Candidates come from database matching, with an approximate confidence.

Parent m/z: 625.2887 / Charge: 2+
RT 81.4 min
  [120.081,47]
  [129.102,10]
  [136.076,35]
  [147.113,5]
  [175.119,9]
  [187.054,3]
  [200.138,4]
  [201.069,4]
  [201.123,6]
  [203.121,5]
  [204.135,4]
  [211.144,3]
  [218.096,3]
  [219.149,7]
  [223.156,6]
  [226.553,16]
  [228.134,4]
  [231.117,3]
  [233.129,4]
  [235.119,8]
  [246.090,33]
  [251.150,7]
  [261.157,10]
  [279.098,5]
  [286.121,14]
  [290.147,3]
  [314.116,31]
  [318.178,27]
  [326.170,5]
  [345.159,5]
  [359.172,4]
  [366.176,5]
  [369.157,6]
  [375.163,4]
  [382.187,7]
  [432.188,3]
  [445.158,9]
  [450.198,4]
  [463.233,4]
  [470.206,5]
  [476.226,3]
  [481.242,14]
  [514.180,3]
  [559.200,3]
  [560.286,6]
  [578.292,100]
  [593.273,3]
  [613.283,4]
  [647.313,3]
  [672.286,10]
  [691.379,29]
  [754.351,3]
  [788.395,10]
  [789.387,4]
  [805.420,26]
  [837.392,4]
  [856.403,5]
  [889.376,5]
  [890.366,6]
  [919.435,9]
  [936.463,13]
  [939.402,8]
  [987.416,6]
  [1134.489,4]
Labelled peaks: 129.10 -> y1-18 | 136.08 -> imm Y | 147.11 -> y1 | 187.05 -> a2 | 200.14 -> int(NL-28) | 203.12 -> int(VM-28) | 204.14 -> y2 | 211.14 -> int(LP) | 218.10 -> int(MN-28) | 228.13 -> int(NL) | 231.12 -> int(VM) | 246.09 -> int(MN) | 261.16 -> y3 | 286.12 -> a3 | 314.12 -> b3 | 318.18 -> y4 | 345.16 -> int(VMN) | 359.17 -> int(MNL) | 432.19 -> int(PYGGG) | 445.16 -> b4 | 481.24 -> y5 | 559.20 -> b5 | 578.29 -> y6 | 672.29 -> b6 | 691.38 -> y7 | 788.40 -> y8-17 | 805.42 -> y8 | 919.44 -> y9-17 | 936.46 -> y9
Candidate peptides:
1) C(pyrocam)AVMNLPYGGGK (moderate, 70%)
Neutral mass: 1248.563 Da

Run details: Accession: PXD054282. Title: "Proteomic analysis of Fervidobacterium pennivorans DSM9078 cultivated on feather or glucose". The sample was prepared from Fervidobacterium pennivorans DSM 9078. Conditions of this sample: strain: DSM 9078; genome: CP003260. The peptides come from proteins digested with trypsin. The instrument used was Orbitrap Exploris 480.